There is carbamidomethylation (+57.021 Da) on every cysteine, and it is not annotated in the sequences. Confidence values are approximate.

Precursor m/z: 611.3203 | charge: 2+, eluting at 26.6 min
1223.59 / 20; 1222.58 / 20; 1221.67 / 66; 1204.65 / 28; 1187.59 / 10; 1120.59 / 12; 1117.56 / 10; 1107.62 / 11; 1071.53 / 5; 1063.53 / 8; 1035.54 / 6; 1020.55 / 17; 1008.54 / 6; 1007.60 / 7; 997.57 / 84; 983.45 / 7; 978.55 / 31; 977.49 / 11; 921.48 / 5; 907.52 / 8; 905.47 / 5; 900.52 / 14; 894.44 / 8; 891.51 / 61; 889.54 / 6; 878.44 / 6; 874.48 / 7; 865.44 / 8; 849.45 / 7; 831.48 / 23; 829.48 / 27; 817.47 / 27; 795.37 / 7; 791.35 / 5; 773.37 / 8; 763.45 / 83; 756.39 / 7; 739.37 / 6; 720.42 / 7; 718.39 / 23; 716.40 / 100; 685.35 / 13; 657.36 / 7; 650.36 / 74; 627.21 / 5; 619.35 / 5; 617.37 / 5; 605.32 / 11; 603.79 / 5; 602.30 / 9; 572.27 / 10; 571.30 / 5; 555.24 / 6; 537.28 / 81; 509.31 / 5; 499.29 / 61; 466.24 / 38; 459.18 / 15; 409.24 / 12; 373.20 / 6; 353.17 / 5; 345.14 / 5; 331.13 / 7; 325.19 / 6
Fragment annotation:
466.24: y4
537.28: y5
650.36: y6
763.45: y7
891.51: y8
1020.55: y9
331.13: b3
459.18: b4
572.27: b5
685.35: b6
756.39: b7
874.48: y8-17
555.24: b5-17
739.37: b7-17
657.36: a6
345.14: int SEQ
ID: NSEQLLAGFSR
Match confidence: 99%
Chemical formula: C52H84N16O18
Monoisotopic mass: 1220.6149 Da
Matched intensity: 36%
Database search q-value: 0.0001
Residues the ladder does not order: N1-S2, G8-R11
Probably mixed in: DKFLLLTEDK, charge 2, m/z 611.34; its peaks: y5 605.32, b5 617.37, y7 831.48, y8 978.55

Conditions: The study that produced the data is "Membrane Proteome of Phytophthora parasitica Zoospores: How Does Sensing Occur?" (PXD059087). Species of origin: Phytophthora nicotianae. The protein sample was treated with trypsin for digestion. Tandem mass spectra were obtained on timsTOF Pro.